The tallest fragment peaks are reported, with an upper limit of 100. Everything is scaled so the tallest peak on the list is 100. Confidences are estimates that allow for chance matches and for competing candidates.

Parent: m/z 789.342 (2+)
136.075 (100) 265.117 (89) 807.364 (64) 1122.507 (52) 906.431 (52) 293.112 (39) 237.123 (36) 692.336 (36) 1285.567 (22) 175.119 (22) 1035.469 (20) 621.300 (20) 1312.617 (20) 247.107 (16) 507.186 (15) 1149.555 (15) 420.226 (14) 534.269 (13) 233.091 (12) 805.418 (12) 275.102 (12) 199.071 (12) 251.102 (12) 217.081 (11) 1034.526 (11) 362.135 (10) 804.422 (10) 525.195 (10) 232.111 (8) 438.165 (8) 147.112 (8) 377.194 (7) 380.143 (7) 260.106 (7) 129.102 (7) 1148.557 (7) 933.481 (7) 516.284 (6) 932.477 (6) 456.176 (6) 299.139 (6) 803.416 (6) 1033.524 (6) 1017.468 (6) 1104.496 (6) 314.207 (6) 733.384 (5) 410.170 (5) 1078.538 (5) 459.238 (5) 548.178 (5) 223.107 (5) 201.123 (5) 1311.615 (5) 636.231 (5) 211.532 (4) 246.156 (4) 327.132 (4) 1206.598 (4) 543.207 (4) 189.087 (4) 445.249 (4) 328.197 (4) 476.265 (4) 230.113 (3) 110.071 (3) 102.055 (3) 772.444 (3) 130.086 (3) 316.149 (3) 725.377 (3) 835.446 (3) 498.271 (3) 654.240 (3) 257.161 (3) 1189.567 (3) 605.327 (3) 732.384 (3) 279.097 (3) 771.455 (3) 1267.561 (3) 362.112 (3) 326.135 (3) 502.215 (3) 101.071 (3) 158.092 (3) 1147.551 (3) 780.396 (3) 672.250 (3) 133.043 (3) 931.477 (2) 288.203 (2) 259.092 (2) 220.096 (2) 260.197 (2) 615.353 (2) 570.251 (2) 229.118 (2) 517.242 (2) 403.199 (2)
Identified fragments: y1 (147.112), y2 (260.197), y3 (420.226), y4 (534.269), y5 (621.300), y6 (692.336), y7 (807.364), y8 (906.431), y9 (1035.469), y10 (1122.507), y11 (1285.567), b2 (293.112), b3 (456.176), b4 (543.207), b5 (672.250), y1-H2O (129.102), y1-NH3 (130.086), y3-NH3 (403.199), y4-NH3 (517.242), y9-H2O (1017.468), y10-H2O (1104.496), y11-H2O (1267.561), b2-H2O (275.102), b3-H2O (438.165), b4-H2O (525.195), b5-H2O (654.240), a1 (102.055), a2 (265.117), int. SE-CO (189.087), int. SE-H2O (199.071), int. EV-CO (201.123), int. SE (217.081), int. YS-CO (223.107), int. EV (229.118), int. YS-H2O (233.091), int. YS (251.102), int. YY-CO (299.139), int. SEV (316.149), int. YY (327.132), int. SNC[Carbamidomethyl] (362.112), int. YSE-H2O (362.135), int. YSE (380.143), immonium C(cam) (133.043), immonium Y (136.075)
Top hit: EYYSEVDASNC[Carbamidomethyl]IK 0.99
Mods: carbamidomethylation on C11
Monoisotopic mass: 1576.6715 Da
Intensity explained: 67%
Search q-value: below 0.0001
Neutral mass: 1576.669 Da

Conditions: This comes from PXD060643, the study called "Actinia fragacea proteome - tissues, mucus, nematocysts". The sample originates from Actinia fragacea. Recorded for this sample: material: nematocysts; extract: SDT buffer protein extract, trypsin digest. The protease here was trypsin. Note that the instrument was Q Exactive HF.